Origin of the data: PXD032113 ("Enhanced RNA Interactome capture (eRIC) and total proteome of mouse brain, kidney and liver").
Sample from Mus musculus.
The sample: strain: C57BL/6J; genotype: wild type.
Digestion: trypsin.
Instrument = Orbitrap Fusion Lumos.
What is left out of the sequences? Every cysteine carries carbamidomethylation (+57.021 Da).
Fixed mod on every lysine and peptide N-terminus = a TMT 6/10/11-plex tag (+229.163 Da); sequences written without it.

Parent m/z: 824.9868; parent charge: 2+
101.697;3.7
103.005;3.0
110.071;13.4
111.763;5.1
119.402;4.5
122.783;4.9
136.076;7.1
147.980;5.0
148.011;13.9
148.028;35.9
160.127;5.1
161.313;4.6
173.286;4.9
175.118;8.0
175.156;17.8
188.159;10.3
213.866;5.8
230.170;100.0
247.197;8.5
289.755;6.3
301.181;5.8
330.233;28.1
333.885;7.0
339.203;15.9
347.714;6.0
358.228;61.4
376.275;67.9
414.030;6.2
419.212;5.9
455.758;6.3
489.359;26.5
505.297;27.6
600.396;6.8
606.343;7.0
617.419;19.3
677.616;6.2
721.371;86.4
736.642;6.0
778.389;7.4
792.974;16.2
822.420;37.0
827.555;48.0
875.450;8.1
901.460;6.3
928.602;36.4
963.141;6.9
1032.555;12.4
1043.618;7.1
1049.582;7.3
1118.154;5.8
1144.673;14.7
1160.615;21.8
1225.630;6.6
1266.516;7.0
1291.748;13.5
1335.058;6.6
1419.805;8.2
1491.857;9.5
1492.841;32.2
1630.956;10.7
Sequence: QFTDTPLQIK [confident]
PTMs: only the fixed ones; Formula: C70[13C]8H127N15[15N]2O21; Precursor mass error: -0.7 ppm; Explained intensity: 64%; Backbone bonds with an ion: 8 of 9; Precursor neutral mass: 1647.959 Da; Order taken from the database: P6-L7
Fragment ions: cleaved tag (230.170) | a1 (330.233) | PLQ internal (339.203) | b1 (358.228) | y1 (376.275) | y2 (489.359) | b2 (505.297) | y3-NH3 (600.396) | b3 (606.343) | y3 (617.419) | b4 (721.371) | b5 (822.420) | y5 (827.555) | b6-H2O (901.460) | y6 (928.602) | b7 (1032.555) | y8 (1144.673) | b8 (1160.615) | y9 (1291.748)